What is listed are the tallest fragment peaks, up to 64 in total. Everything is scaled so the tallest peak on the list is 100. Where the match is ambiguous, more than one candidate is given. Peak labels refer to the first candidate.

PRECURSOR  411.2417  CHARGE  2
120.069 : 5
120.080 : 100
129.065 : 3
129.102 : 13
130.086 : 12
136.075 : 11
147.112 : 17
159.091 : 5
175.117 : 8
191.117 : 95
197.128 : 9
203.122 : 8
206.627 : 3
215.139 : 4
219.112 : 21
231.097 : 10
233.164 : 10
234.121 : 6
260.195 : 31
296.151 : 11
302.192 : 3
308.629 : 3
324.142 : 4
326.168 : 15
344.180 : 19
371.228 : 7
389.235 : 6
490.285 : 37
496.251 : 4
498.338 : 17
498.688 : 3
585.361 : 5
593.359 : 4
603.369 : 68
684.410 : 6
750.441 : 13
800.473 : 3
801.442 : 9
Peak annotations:
y1: 147.112
y2: 260.195
y3: 389.235
y4: 490.285
y5: 603.369
y5^2: 302.192
y6: 750.441
b2: 219.112
y1-H2O: 129.102
y1-NH3: 130.086
y3-H2O: 371.228
y5-H2O: 585.361
a2: 191.117
int IT-H2O: 197.128
int IT: 215.139
int TE: 231.097
int ITE-H2O: 326.168
int ITE: 344.180
immonium F: 120.080
Potential peptides:
* AFITEIK - confident, 99%
Mods: none
Mass error: -0.7 ppm
Share of listed intensity explained: 80%
Bonds covered: 6 of 6
Organism: Caenorhabditis elegans
Measured neutral mass: 820.469 Da
Residues the ladder does not order: none

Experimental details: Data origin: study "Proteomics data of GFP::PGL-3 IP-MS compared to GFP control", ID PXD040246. Organism of origin: Caenorhabditis elegans. Recorded for this sample: material: embryos; treatment: heat stress (26 °C); extract: GFP-Trap immunoprecipitation. Enzyme used for proteolysis: trypsin. Precursors were fragmented using HCD; instrument: Orbitrap Exploris 480.